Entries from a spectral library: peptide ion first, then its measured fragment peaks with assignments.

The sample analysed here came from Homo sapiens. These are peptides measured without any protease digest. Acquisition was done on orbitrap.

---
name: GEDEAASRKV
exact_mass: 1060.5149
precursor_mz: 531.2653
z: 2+
mzs: [1061.526, 1043.514, 1015.517, 1004.503, 986.491, 962.456, 875.460, 857.447, 839.437, 816.351, 776.396, 760.433, 758.377, 742.430, 643.357, 631.390, 614.368, 560.354, 543.330, 514.315, 513.753, 513.256, 502.180, 489.316, 474.184, 457.158, 443.273, 431.142, 413.128, 403.148, 402.283, 373.137, 368.110, 356.111, 316.199, 316.115, 302.099, 284.089, 246.182, 245.077, 230.114, 227.067, 217.082, 201.087, 187.072, 170.045, 159.077, 141.067, 129.103, 124.040, 102.056, 84.081, 84.045]
intensities: [1000, 123, 16, 42, 78, 215, 825, 70, 35, 34, 60, 361, 49, 238, 23, 687, 20, 547, 10, 56, 40, 22, 17, 219, 15, 28, 65, 56, 27, 29, 28, 21, 20, 23, 52, 88, 262, 43, 31, 235, 23, 27, 72, 11, 362, 15, 284, 136, 32, 25, 40, 23, 14]
ann: ["precursor", null, null, "y9", "y9-H2O", null, "y8", "y8-H2O", null, "b8", null, "y7", null, "y7-H2O", null, "y6", "y6-NH3", "y5", "y5-NH3", null, null, null, "b5", "y4", "a5", null, "internal-ASRK", "b4", "b4-H2O", "a4", "y3", null, null, null, "y6++", "internal-DEA", "b3", "b3-H2O", "y2", "internal-ED", "internal-AAS", "internal-ED-H2O", "internal-ED-CO", "internal-EA", "b2", null, "a2", null, null, null, "imm(E)", "imm(K-NH3)", "imm(E-H2O)"]
Estimated probability: 99%

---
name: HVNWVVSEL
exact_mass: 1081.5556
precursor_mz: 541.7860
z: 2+
mzs: [951.462, 935.400, 933.457, 841.398, 822.415, 804.417, 735.395, 707.396, 636.326, 619.300, 617.376, 608.330, 537.257, 519.251, 509.265, 507.266, 499.269, 498.736, 491.245, 489.731, 488.217, 482.242, 477.216, 466.222, 463.212, 434.707, 430.701, 425.699, 422.667, 400.198, 399.186, 351.179, 348.175, 333.168, 330.166, 301.129, 261.144, 243.134, 237.135, 217.410, 217.082, 213.086, 209.140, 199.072, 197.129, 189.088, 188.070, 187.108, 173.129, 171.076, 169.098, 166.086, 159.091, 154.050, 136.076, 132.102, 130.065, 129.102, 120.081, 118.086, 110.072, 102.056, 86.097, 84.046]
intensities: [73, 44, 46, 31, 63, 182, 276, 69, 1000, 49, 40, 546, 623, 27, 154, 62, 35, 110, 71, 82, 77, 60, 78, 52, 35, 116, 47, 59, 68, 112, 37, 97, 64, 113, 58, 62, 54, 348, 232, 59, 548, 39, 105, 85, 96, 245, 59, 58, 41, 58, 88, 36, 39, 29, 35, 390, 61, 41, 92, 28, 204, 240, 571, 80]
ann: ["b8", null, "b8-H2O", null, null, "b7-H2O", "b6", "a6", "b5", "b5-NH3", null, "a5", "b4", "b4-H2O", "a4", null, "internal-VNWV", null, null, null, null, null, null, null, null, null, null, null, null, "internal-VNW", null, "b3", "y3", "b3-H2O", "y3-H2O", "internal-NW", "y2", "y2-H2O", "b2", null, "internal-SE", null, "a2", "internal-SE-H2O", null, "internal-SE-CO", null, "internal-VS", null, null, "internal-VS-H2O", null, "imm(W)", null, null, "y1", null, null, null, null, "imm(H)", "imm(E)", "imm(L/I)", "imm(E-H2O)"]
Estimated probability: 99%

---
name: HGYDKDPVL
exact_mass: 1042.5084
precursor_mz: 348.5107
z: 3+
mzs: [895.368, 884.429, 815.375, 813.355, 799.293, 770.342, 747.363, 716.300, 698.290, 678.305, 676.293, 672.321, 633.291, 601.273, 579.242, 576.270, 561.237, 490.203, 473.179, 472.197, 463.694, 463.192, 456.714, 398.175, 385.676, 371.700, 358.152, 340.142, 331.138, 330.155, 292.136, 244.130, 232.119, 229.144, 226.120, 217.911, 213.088, 197.129, 196.061, 195.089, 186.076, 185.093, 173.128, 169.134, 167.094, 138.067, 136.076, 136.062, 132.102, 129.102, 122.082, 120.082, 118.087, 116.071, 115.087, 110.072, 102.056, 88.041, 86.097, 84.196, 84.189, 84.082, 84.046, 73.085]
intensities: [18, 312, 78, 495, 12, 15, 14, 501, 445, 10, 64, 11, 57, 60, 44, 10, 49, 42, 160, 11, 15, 12, 17, 57, 85, 38, 51, 41, 10, 29, 10, 14, 23, 20, 24, 12, 35, 41, 14, 131, 23, 33, 18, 239, 11, 30, 28, 46, 546, 104, 33, 28, 22, 94, 47, 400, 19, 16, 1000, 16, 11, 195, 36, 12]
ann: [null, null, null, "b7", null, null, null, "b6", "b6-H2O", null, null, null, null, "b5", null, null, null, null, "b4", null, null, null, "b8++", "b7-H2O++", null, null, "b3", "b3-H2O", null, "a3", "b5-H2O++", "internal-DK", null, null, null, null, "internal-DP", "internal-PV", null, "b2", null, "internal-DP-CO", null, "internal-PV-CO", "a2", null, "imm(Y)", null, "y1", null, null, null, null, null, null, "imm(H)", null, "imm(D)", "imm(L/I)", null, null, "imm(K-NH3)", null, null]
Estimated probability: 99%

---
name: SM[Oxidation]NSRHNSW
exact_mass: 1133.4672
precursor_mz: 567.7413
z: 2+
mzs: [1092.594, 1070.474, 1053.449, 1035.440, 948.387, 930.523, 930.382, 900.407, 888.500, 883.384, 866.389, 843.351, 786.359, 779.352, 730.316, 729.303, 665.311, 592.251, 559.799, 559.310, 558.729, 550.223, 550.130, 526.743, 475.090, 474.771, 457.258, 456.693, 451.699, 451.211, 443.187, 442.695, 424.686, 421.086, 408.182, 404.005, 399.670, 395.143, 390.182, 385.993, 365.158, 292.130, 285.120, 275.994, 245.059, 243.043, 238.012, 235.075, 231.043, 218.692, 205.098, 202.082, 200.038, 188.071, 177.033, 171.077, 159.092, 154.050, 143.082, 136.039, 129.103, 110.072, 87.056, 84.081]
intensities: [274, 1000, 482, 120, 234, 729, 525, 536, 263, 119, 533, 661, 113, 66, 43, 205, 77, 126, 126, 256, 45, 53, 46, 46, 43, 63, 41, 69, 84, 66, 69, 106, 49, 256, 62, 83, 66, 46, 210, 43, 61, 201, 44, 97, 61, 117, 55, 175, 94, 88, 153, 122, 58, 141, 397, 179, 259, 212, 156, 62, 172, 166, 170, 145]
ann: [null, null, null, null, null, null, "b8", "y7", null, "y7-NH3", "b8-CH4SO", "b7", "y6", "b7-CH4SO", null, "b6", "b6-CH4SO", "b5", null, null, "precursor-H2O++", null, null, null, null, null, null, "b8-H2O++", null, null, null, null, null, null, null, null, null, null, null, null, "b6++", "y2", "b3-CH4SO", null, null, null, null, "b2", null, null, "y1", null, null, null, null, "b2-CH4SO", "imm(W)", null, null, null, null, "imm(H)", "imm(N)", null]
Estimated probability: 99%

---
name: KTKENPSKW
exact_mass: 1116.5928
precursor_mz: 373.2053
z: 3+
mzs: [1117.593, 1100.577, 1083.552, 1054.568, 989.507, 971.483, 914.498, 896.486, 888.463, 803.424, 785.419, 760.363, 742.368, 702.386, 631.316, 584.305, 567.277, 521.273, 517.278, 500.247, 487.300, 473.235, 470.263, 469.281, 466.268, 456.214, 452.253, 434.782, 420.782, 420.226, 385.219, 359.194, 357.069, 355.071, 341.180, 333.194, 331.198, 313.188, 287.008, 285.011, 284.143, 270.147, 251.068, 240.136, 230.151, 226.629, 216.135, 213.124, 212.140, 205.098, 198.124, 188.071, 185.129, 159.092, 146.061, 130.065, 129.103, 110.072, 102.056, 91.058, 86.097, 85.066, 84.082, 84.045]
intensities: [448, 511, 127, 54, 344, 64, 143, 50, 90, 64, 101, 71, 22, 22, 28, 66, 34, 81, 558, 41, 29, 39, 147, 34, 51, 22, 36, 22, 26, 107, 43, 34, 123, 160, 23, 96, 35, 143, 63, 43, 24, 43, 34, 27, 84, 27, 119, 35, 25, 125, 31, 327, 25, 354, 22, 29, 669, 65, 42, 63, 45, 35, 1000, 55]
ann: [null, null, null, null, "y8", null, null, "b8-NH3", "y7", null, "b7", "y6", null, null, "y5", "b5-NH3", null, null, "y4", "y4-NH3", null, "internal-TKEN", "b4-NH3", "b4-H2O", null, null, null, null, null, "y3", null, "internal-TKE", null, null, "b6-NH3++", "y2", null, "internal-PSK", null, null, null, null, null, null, "b2", null, null, "b2-NH3", "b2-H2O", "y1", null, null, null, "imm(W)", null, null, null, null, "imm(E)", null, null, null, "imm(K-NH3)", "imm(E-H2O)"]
Estimated probability: 99%

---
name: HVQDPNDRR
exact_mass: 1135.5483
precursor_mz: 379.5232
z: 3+
mzs: [1136.551, 999.498, 929.491, 882.417, 759.414, 657.343, 640.309, 603.349, 543.261, 501.242, 480.220, 450.717, 409.725, 390.248, 365.195, 357.702, 347.181, 331.220, 327.129, 320.662, 320.169, 314.192, 312.149, 244.092, 237.135, 218.283, 216.097, 209.140, 185.092, 175.119, 171.076, 166.114, 161.093, 143.082, 138.066, 129.102, 116.071, 112.087, 110.072, 102.056, 88.040, 87.056, 84.081, 84.045]
intensities: [89, 175, 44, 43, 101, 1000, 10, 13, 26, 38, 161, 32, 22, 26, 11, 13, 36, 53, 51, 74, 12, 12, 14, 12, 142, 14, 10, 195, 14, 98, 11, 94, 12, 28, 19, 33, 23, 44, 292, 10, 26, 47, 11, 33]
ann: ["precursor", "y8", null, "y7-H2O", null, "y5", null, null, "y4-NH3", null, "b4", "y7++", null, null, "b3", null, "b3-H2O", "y2", "internal-DPN", "y5-NH3++", "y5-H2O++", "y2-NH3", null, "internal-QD", "b2", null, "internal-QD-CO", "a2", null, "y1", null, "y2++", null, null, null, null, null, "imm(R-NH3)", "imm(H)", null, "imm(D)", "imm(N)", null, "imm(Q-NH3)"]
Estimated probability: 99%